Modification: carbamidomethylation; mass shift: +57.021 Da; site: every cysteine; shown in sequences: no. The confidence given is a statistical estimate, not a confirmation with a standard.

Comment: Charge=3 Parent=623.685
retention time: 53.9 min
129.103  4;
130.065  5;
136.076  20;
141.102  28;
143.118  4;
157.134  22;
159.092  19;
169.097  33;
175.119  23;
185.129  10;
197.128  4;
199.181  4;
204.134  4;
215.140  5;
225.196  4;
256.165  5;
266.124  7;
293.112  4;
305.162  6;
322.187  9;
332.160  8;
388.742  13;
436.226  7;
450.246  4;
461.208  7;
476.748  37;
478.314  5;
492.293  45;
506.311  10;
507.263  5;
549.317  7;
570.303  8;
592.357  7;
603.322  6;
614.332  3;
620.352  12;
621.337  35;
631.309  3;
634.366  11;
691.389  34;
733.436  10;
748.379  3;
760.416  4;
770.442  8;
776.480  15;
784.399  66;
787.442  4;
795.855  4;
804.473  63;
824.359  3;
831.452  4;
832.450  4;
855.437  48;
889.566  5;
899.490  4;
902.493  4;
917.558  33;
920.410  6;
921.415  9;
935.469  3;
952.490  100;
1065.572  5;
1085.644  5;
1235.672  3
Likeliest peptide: AIALHQGLLPAYEGIFR [0.99]
Bonds covered: 13 of 16
Source protein: 4-hydroxy-tetrahydrodipicolinate synthase (dapA, Q0RDU6)
Location: 223-239
Protein's organism: Frankia alni
Explained peaks:
129.103  4 (unassigned);
130.065  5 (unassigned);
136.076  20 (Imm-Y);
141.102  28 (PA-28 internal);
143.118  4 (unassigned);
157.134  22 (a2);
159.092  19 (unassigned);
169.097  33 (PA internal);
175.119  23 (y1);
185.129  10 (b2);
197.128  4 (unassigned);
199.181  4 (unassigned);
204.134  4 (unassigned);
215.140  5 (unassigned);
225.196  4 (unassigned);
256.165  5 (b3);
266.124  7 (HQ internal);
293.112  4 (YE internal);
305.162  6 (y2-17);
322.187  9 (y2);
332.160  8 (PAY internal);
388.742  13 (unassigned);
436.226  7 (unassigned);
450.246  4 (ALHQ internal);
461.208  7 (unassigned);
476.748  37 (y8^2);
478.314  5 (a5);
492.293  45 (y4);
506.311  10 (b5);
507.263  5 (unassigned);
549.317  7 (unassigned);
570.303  8 (unassigned);
592.357  7 (unassigned);
603.322  6 (y5-18);
614.332  3 (unassigned);
620.352  12 (unassigned);
621.337  35 (y5);
631.309  3 (PAYEGI internal);
634.366  11 (b6);
691.389  34 (b7);
733.436  10 (unassigned);
748.379  3 (unassigned);
760.416  4 (unassigned);
770.442  8 (unassigned);
776.480  15 (a8);
784.399  66 (y6);
787.442  4 (b8-17);
795.855  4 (unassigned);
804.473  63 (b8);
824.359  3 (unassigned);
831.452  4 (unassigned);
832.450  4 (unassigned);
855.437  48 (y7);
889.566  5 (a9);
899.490  4 (unassigned);
902.493  4 (unassigned);
917.558  33 (b9);
920.410  6 (unassigned);
921.415  9 (unassigned);
935.469  3 (y8-17);
952.490  100 (y8);
1065.572  5 (y9);
1085.644  5 (b11);
1235.672  3 (y11)

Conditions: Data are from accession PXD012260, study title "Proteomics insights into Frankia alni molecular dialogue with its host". The sample originates from Frankia alni ACN14a. Digestion was done with trypsin. Acquired on Q Exactive.